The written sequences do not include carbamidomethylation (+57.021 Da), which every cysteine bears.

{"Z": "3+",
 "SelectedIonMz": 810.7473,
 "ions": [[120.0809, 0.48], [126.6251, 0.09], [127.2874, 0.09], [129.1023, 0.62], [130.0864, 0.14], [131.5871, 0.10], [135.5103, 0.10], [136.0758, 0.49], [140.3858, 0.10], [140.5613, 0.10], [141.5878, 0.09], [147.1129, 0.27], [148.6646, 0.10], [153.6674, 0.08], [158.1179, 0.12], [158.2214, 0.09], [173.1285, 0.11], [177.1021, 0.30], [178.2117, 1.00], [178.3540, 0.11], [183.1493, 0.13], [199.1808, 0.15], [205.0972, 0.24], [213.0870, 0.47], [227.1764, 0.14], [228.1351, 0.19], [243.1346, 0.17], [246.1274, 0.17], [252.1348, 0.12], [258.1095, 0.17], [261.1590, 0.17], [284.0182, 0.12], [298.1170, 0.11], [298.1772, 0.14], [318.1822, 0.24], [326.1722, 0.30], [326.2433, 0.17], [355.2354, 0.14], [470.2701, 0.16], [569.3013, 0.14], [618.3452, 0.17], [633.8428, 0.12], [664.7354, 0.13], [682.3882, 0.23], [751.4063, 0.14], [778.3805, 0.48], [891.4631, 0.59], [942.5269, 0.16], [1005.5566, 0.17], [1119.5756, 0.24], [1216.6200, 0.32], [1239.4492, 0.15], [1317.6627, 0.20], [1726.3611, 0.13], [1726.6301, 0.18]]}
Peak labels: none made
Candidate sequences: none found
Precursor neutral mass: 2429.220 Da

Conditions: Biological source: Borreliella burgdorferi. Recorded for this sample: run type: fraction series; strain: B31-5A4; extract: total proteome, high pH reversed-phase fractionation; fraction: fraction 10.